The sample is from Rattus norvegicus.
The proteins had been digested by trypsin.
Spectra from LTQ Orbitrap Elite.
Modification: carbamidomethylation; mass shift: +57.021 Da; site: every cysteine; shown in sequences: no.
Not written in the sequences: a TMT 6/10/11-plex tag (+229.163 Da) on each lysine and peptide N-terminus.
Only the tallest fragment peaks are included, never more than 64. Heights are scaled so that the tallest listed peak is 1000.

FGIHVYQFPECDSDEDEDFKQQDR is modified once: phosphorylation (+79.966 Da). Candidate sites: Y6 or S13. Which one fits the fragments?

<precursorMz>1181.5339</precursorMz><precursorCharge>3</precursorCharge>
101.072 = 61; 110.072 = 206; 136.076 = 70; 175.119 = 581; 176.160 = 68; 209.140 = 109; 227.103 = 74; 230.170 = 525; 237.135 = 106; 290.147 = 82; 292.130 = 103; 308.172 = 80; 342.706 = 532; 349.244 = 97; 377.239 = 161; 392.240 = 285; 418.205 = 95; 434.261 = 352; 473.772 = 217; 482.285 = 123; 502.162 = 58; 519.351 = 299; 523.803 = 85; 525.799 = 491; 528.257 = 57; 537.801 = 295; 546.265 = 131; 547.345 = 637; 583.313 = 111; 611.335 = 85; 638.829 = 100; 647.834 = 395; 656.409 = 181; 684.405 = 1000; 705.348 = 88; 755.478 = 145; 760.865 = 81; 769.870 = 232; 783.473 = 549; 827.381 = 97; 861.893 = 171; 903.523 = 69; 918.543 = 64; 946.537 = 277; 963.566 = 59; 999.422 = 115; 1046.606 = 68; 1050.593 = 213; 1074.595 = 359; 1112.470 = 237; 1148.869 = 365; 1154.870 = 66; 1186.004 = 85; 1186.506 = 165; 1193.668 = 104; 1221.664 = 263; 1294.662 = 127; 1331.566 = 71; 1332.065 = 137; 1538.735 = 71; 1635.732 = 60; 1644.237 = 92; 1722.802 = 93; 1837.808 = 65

With the modification on S13 there is a fit to b7++ at 537.801, b6 at 946.537 and b7 at 1074.595; with it on Y6 there is not. The modification is located at S13, i.e. FGIHVYQFPECDS(ph)DEDEDFKQQDR.

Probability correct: 99%
Marked peaks: 101.07 Imm-Q | 110.07 Imm-H | 136.08 Imm-Y | 175.12 y1 | 209.14 internal-HV-CO | 227.10 internal-PE | 230.17 cleaved tag | 237.14 internal-HV | 290.15 y2 | 292.13 internal-YQ | 308.17 internal-GIH | 342.71 b4++ | 349.24 a1 | 377.24 b1 | 392.24 b5++ | 418.21 y3 | 434.26 b2 | 473.77 b6++ | 502.16 internal-PECD | 519.35 a3 | 525.80 y6++ | 528.26 y4-H2O | 537.80 b7++ | 546.27 y4 | 547.35 b3 | 583.31 y7++ | 611.34 b8++ | 638.83 y8-H2O++ | 647.83 y8++ | 656.41 a4 | 684.41 b4 | 705.35 y9++ | 755.48 a5 | 760.87 y10-H2O++ | 769.87 y10++ | 783.47 b5 | 827.38 y11++ | 861.89 y12-H3PO4++ | 903.52 y5 | 918.54 a6 | 946.54 b6 | 999.42 y14-H3PO4++ | 1046.61 a7 | 1050.59 y6 | 1074.60 b7 | 1112.47 y16-H3PO4++ | 1148.87 precursor-H3PO4+++ | 1186.00 y17-H3PO4++ | 1186.51 y17-H3PO4++ 13C | 1193.67 a8 | 1221.66 b8 | 1294.66 y8 | 1331.57 y19-H3PO4++ | 1332.07 y19-H3PO4++ 13C | 1538.74 y10 | 1837.81 y13-H3PO4